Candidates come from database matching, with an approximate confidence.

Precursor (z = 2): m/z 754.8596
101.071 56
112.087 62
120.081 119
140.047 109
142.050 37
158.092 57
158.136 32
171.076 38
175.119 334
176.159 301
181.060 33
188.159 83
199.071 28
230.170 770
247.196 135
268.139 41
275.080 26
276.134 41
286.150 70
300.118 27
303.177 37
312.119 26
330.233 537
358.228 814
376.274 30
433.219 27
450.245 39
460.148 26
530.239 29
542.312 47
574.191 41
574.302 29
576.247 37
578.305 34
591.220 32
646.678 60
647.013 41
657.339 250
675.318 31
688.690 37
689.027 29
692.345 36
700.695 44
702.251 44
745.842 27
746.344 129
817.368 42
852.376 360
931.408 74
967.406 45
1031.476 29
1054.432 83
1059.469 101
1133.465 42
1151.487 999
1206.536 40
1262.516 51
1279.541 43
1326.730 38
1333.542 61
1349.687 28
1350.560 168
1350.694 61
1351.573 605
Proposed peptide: [TMT6plex]-QPSDC[Carbamidomethyl]NQFQR
P(correct): 0.99
Calculated mass: 1507.7041 Da
Matched intensity: 70%
Taxon: Nematostella vectensis
Observed mass: 1507.705 Da
Order taken from the database: none
Annotated peaks:
1151.487 → y9
358.228 → b1
230.170 → whole tag
330.233 → a1
852.376 → y6
175.119 → y1
657.339 → b4
746.344 → parent-NH3^2
120.081 → Imm-F
1059.469 → b7
1054.432 → y8
931.408 → b6
286.150 → y2-NH3
112.087 → Imm-R-NH3
158.092 → y1-NH3
101.071 → Imm-Q
542.312 → b3
967.406 → y7
702.251 → int(PSDC[Carbamidomethyl]NQ)
817.368 → b5
276.134 → int(QF)
574.191 → int(PSDC[Carbamidomethyl]N)
1206.536 → b8
450.245 → y3
576.247 → y9^2
303.177 → y2
692.345 → y5
578.305 → y4
675.318 → y5-NH3
1031.476 → a7
300.118 → int(PSD)
433.219 → y3-NH3
460.148 → int(PSDC[Carbamidomethyl])
275.080 → int(C[Carbamidomethyl]N)

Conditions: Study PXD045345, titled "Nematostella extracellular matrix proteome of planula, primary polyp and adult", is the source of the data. Derived from Nematostella vectensis. Sample conditions: material: decellularized mesoglea (extracellular matrix). The enzyme used for digestion was trypsin. MS instrument: Q Exactive.